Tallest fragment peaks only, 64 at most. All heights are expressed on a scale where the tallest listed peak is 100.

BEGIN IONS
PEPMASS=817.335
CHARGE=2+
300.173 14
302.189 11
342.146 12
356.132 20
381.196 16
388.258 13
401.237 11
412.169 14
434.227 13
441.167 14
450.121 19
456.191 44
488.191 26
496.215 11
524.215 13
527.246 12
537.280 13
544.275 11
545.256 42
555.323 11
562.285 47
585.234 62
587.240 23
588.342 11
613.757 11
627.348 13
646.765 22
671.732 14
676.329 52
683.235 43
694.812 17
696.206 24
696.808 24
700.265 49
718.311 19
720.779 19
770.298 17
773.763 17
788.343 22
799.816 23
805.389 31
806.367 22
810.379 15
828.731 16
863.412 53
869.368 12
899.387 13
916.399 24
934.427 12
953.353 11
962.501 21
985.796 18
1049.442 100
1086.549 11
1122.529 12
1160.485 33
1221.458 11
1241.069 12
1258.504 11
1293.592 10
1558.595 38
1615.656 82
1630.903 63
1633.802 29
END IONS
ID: [-17.0265]-QMVNEDEENQDTAK (confidence 0.99)
Intensity explained: 38% | Bonds covered: 7 of 13 | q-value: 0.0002 | Protein match: Nexilin (NEXN, Q0ZGT2) | Position in protein: 287-300 | Order not shown by the fragments: Q1-V3, D11-K14
Annotated peaks: 342.146 is b3 | 434.227 is y4 | 456.191 is b4 | 544.275 is y5-H2O | 545.256 is y5-NH3 | 562.285 is y5 | 585.234 is b5 | 646.765 is y11++ | 676.329 is y6 | 683.235 is b6-NH3 | 700.265 is b6 | 788.343 is y7-NH3 | 916.399 is y8-H2O | 934.427 is y8 | 1049.442 is y9 | 1160.485 is y10-H2O

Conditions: The sample originates from Homo sapiens. Proteolysis: trypsin. Spectrometer: timsTOF Pro. Multiply charged fragments may be listed at their singly charged m/z, since the data were charge-deconvoluted.